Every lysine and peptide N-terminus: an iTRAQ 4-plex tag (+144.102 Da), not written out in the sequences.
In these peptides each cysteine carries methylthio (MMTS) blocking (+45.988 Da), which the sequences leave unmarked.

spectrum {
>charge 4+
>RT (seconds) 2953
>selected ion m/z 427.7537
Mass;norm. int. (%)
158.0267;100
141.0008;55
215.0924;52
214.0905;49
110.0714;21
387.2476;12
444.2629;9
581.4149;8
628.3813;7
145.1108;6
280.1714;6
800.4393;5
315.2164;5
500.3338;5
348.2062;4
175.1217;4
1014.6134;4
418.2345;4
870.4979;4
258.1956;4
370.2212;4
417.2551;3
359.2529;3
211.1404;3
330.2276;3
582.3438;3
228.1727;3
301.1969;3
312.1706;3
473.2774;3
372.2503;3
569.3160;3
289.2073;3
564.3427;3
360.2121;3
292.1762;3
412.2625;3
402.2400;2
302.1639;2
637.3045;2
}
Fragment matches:
  175.1217 y1
  418.2345 y4
  628.3813 y6
  1014.6134 y9
  315.2164 b2
  444.2629 b3
  110.0714 imm(H)
  145.1108 cleaved tag
Best candidate: AVEHLGGKPIVSGR
Certainty: 0.90
Could also be: none close
Formula: C70[13C]6H130N22[15N]2O20
Calculated monoisotopic mass: 1707.0035 Da
Precursor mass error: -10.4 ppm
Protein: Imidazole glycerol phosphate synthase subunit HisH (hisH, A0A2W1KP08)
Residues: 24-37
Protein's organism: Acidithiobacillus ferrooxidans
Order not fixed by the main ion series: A1-V2, H4-L5, G6-K8, P9-I10, V11-G13

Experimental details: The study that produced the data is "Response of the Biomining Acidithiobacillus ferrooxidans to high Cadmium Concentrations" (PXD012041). Taxonomy: Acidithiobacillus ferrooxidans ATCC 53993. Recorded for this sample: strain: ATCC 53993; material: cells; itraq mix: control (114), adapted to 100 mM CdSO4 (115), 60 min shock in 75 mM CdSO4 (116). The enzyme used for digestion was trypsin. Acquisition instrument: TripleTOF 5600.